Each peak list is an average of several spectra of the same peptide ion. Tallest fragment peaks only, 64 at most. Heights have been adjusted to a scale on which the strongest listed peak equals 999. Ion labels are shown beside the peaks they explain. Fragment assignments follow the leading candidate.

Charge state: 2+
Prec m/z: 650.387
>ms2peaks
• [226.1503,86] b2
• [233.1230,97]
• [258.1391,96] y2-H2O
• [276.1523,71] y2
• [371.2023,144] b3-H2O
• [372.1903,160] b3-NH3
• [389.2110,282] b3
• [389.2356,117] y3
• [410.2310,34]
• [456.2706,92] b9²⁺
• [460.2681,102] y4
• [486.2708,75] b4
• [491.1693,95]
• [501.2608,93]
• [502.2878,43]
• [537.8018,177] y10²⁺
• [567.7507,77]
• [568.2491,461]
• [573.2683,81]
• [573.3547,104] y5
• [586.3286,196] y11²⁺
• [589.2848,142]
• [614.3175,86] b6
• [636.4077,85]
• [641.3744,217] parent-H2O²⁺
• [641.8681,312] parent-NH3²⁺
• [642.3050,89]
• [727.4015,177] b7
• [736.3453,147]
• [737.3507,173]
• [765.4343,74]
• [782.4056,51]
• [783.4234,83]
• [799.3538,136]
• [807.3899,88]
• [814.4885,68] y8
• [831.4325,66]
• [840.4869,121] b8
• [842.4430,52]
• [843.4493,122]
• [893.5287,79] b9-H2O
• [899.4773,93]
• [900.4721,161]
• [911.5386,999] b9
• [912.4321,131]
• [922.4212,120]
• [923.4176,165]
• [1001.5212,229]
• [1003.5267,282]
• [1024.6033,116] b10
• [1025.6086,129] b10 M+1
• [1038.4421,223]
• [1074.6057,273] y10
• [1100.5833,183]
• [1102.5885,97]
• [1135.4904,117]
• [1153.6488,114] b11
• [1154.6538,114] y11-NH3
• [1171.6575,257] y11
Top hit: KPYPGAILALEK (0.99)
Elemental formula: C62H102N14O16
Calculated mass: 1298.7598 Da
Explained intensity: 54%
Order taken from the database: G5-A6

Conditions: Organism: Zea mays. Fragmentation = CID.